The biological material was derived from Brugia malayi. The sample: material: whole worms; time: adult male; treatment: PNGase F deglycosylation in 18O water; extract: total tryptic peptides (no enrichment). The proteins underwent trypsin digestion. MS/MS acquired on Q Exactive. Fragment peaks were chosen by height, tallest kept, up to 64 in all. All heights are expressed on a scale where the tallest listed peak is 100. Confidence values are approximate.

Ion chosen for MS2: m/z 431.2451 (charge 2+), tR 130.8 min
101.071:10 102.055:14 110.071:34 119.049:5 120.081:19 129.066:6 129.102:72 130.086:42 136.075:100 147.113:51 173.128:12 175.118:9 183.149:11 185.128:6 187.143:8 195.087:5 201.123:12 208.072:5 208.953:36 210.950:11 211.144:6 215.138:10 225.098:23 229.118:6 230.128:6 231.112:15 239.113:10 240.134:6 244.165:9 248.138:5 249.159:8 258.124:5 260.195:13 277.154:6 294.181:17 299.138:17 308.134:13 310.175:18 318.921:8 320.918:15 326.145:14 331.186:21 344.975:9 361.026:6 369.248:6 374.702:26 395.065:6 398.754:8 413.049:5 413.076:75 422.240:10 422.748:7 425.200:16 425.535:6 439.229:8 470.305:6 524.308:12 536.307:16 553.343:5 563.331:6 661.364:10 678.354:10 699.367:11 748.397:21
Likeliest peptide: ISHTIYK 99%
Precursor error: +0.1 ppm
Intensity explained: 47%
Bond coverage: 6 of 6
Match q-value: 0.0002
Source protein: Pyridoxal kinase (Bma-pdxk-1, A0A4E9FG83)
Residues: 5-11
Organism: Brugia malayi
Neutral mass: 860.476 Da
Residues whose order the peaks leave open: none
Peaks accounted for:
147.113 → y1
310.175 → y2
524.308 → y4
661.364 → y5
331.186 → y5²⁺
748.397 → y6
374.702 → y6²⁺
201.123 → b2
439.229 → b4
129.102 → y1-H2O
130.086 → y1-NH3
173.128 → a2
422.240 → p-H2O²⁺
308.134 → SHT-H2O internal
326.145 → SHT internal
110.071 → imm. H
136.075 → imm. Y